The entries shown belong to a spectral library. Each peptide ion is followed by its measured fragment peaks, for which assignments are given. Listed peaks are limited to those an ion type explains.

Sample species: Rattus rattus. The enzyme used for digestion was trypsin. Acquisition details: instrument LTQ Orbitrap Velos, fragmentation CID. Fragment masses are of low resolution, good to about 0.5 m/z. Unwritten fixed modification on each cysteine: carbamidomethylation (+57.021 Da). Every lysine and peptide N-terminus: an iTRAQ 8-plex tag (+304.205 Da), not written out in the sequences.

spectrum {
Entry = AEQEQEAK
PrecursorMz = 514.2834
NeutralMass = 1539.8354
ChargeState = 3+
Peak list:
261.8 : 52 "y2^2";
317.3 : 89 "b3^2 or y3-H2O^2";
376.4 : 427 "b1";
377.4 : 55 "b1+i";
381.7 : 409 "b4^2";
390.5 : 164 "y4^2";
433.4 : 48 "y1-H2O";
437.1 : 101 "b5-H2O^2";
446.0 : 292 "b5^2 or y5-H2O^2";
451.4 : 961 "y1";
452.4 : 110 "y1+i";
454.9 : 40 "y5^2";
477.5 : 74 "a2";
487.5 : 31 "b2-H2O";
522.4 : 1000 "y2";
523.4 : 143 "y2+i";
546.0 : 363 "b7^2";
633.5 : 511 "b3";
651.5 : 418 "y3";
652.5 : 109 "y3+i";
762.5 : 366 "b4";
763.5 : 102 "b4+i";
779.6 : 63 "y4";
890.6 : 165 "b5";
1019.6 : 42 "b6"
}
Confidence: 0.99

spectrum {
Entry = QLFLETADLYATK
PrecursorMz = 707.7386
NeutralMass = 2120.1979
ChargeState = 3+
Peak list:
433.4 : 183 "b1";
450.5 : 58 "y5^2";
451.4 : 810 "y1";
452.4 : 110 "y1+i";
510.0 : 122 "b6-H2O^2";
519.0 : 159 "b6^2";
545.5 : 298 "b7-H2O^2";
552.4 : 988 "y2";
553.4 : 196 "y2+i";
603.1 : 120 "b8-H2O^2";
605.5 : 282 "y3-H2O";
606.5 : 83 "y3-H2O+i";
612.1 : 827 "b8^2";
623.5 : 1000 "y3";
624.5 : 228 "y3+i";
668.7 : 902 "b9^2";
750.2 : 939 "b10^2";
768.5 : 297 "y4-H2O";
769.6 : 126 "y4-H2O+i";
785.7 : 645 "b11^2";
786.6 : 812 "y4";
787.6 : 234 "y4+i";
806.6 : 232 "b4";
807.6 : 70 "b4+i";
827.2 : 80 "b12-H2O^2";
836.3 : 467 "b12^2";
935.7 : 274 "b5";
936.7 : 96 "b5+i";
1014.6 : 61 "y6";
1107.6 : 64 "b7";
1222.7 : 445 "b8";
1223.7 : 259 "b8+i";
1335.7 : 201 "b9";
1336.7 : 128 "b9+i";
1498.8 : 76 "b10";
1499.8 : 74 "b10+i"
}
Confidence: 0.99

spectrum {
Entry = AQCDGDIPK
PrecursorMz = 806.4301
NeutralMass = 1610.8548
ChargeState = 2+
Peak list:
376.3 : 116 "b1";
451.4 : 225 "y1";
504.3 : 90 "b2";
548.4 : 548 "y2";
549.4 : 71 "y2+i";
636.5 : 30 "a3";
643.4 : 60 "y3-H2O";
661.5 : 359 "y3";
662.6 : 98 "y3+i";
664.4 : 30 "b3";
779.5 : 425 "b4";
780.5 : 58 "b4+i";
833.6 : 172 "y5";
834.6 : 49 "y5+i";
948.6 : 46 "y6";
951.5 : 1000 "b6";
952.5 : 320 "b6+i";
1046.5 : 69 "b7-H2O";
1064.6 : 534 "b7";
1065.6 : 165 "b7+i";
1108.7 : 54 "y7";
1219.7 : 51 "y8-NH3";
1236.7 : 29 "y8"
}
Confidence: 0.99